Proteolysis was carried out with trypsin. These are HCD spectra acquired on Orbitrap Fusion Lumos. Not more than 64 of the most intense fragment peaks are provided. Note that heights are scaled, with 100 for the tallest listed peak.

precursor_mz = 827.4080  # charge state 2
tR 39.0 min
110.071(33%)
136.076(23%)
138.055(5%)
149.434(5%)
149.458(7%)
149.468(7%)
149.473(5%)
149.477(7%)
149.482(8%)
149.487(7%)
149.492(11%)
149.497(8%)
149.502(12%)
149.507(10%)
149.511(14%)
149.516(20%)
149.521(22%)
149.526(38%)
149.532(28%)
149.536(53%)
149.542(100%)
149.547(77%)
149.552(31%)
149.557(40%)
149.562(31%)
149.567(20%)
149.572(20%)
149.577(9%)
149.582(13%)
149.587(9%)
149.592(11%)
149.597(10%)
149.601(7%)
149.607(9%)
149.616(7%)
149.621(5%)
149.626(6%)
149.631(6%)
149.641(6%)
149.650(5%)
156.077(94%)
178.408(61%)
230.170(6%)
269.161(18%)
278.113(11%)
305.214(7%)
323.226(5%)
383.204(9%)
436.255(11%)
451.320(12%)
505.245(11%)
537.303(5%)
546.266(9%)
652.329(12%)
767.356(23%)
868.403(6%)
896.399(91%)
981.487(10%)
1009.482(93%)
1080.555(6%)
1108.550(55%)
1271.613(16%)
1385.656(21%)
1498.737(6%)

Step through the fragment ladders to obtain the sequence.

The 2+ precursor at m/z 827.4080 corresponds to a neutral mass of 1652.801 Da.

The y series is read from the C-terminus and starts from water plus a proton (19.018):
y1 156.077: +137.059 = H
y2 269.161: +113.084 = L/I
y3 383.204: +114.043 = N
y4 546.266: +163.062 = Y
Taking the last y ion from MH+ leaves 1107.54 = a gap, left open

Reading the b ions from the N-terminus, with a proton (1.007) as the start:
b1 436.255: +435.248 = M with the terminal +304.21
b2 537.303: +101.048 = T
b3 652.329: +115.026 = D
b4 767.356: +115.027 = D
b5 896.399: +129.043 = E
b6 1009.482: +113.083 = L/I
b7 1108.550: +99.068 = V
b8 1271.613: +163.063 = Y
b9 1385.656: +114.043 = N
b10 1498.737: +113.081 = L/I
Gap between the last b ion and the whole peptide (MH+, less water): 137.06 = H

The matched sequence, (+304.21)-MTDDELVYNIH, has a theoretical mass of 1652.804 Da. The ladders do not distinguish L from I.

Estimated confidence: 99%
What each peak is: 156.077 is y1, 269.161 is y2, 383.204 is y3, 546.266 is y4, 436.255 is b1, 537.303 is b2, 652.329 is b3, 767.356 is b4, 896.399 is b5, 1009.482 is b6, 1108.550 is b7, 1271.613 is b8, 1385.656 is b9, 1498.737 is b10, 868.403 is a5, 981.487 is a6, 1080.555 is a7, 110.071 is H immonium, 136.076 is Y immonium, 305.214 is cleaved tag